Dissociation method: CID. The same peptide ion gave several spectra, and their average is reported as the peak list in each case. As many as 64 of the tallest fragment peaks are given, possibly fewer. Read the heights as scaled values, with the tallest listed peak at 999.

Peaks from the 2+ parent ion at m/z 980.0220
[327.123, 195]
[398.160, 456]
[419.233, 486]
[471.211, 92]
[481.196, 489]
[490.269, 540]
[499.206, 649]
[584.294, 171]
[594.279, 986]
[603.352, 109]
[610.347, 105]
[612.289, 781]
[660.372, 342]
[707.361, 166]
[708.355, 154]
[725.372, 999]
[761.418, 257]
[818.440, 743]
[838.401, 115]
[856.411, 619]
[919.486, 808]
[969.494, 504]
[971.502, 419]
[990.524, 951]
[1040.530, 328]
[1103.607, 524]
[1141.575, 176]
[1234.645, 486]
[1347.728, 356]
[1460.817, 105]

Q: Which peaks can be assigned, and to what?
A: y3 +PFR at 419.233; y4 +A at 490.269; y5 +I at 603.352; y6 +G at 660.372; y7 +T at 761.418; y8 +G at 818.440; y9 +T at 919.486; y10 +A at 990.524; y11 +L at 1103.607; y12 +M at 1234.645; y13 +I at 1347.728; y14 +I at 1460.817; b3 +DPN at 327.123; b4 +A at 398.160; b5 +T at 499.206; b6 +I at 612.289; b7 +I at 725.372; b8 +M at 856.411; b9 +L at 969.494; b10 +A at 1040.530; b11 +T at 1141.575; b5-H2O at 481.196; b6-H2O at 594.279; b7-H2O at 707.361; b8-H2O at 838.401; a5 at 471.211; a6 at 584.294; parent-NH3(2+) at 971.502; int. PNATII at 610.347; b7-H2O iso1 at 708.355

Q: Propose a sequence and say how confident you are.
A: DPNATIIMLATGTGIAPFR
Assignment confidence: confident
Could also be: none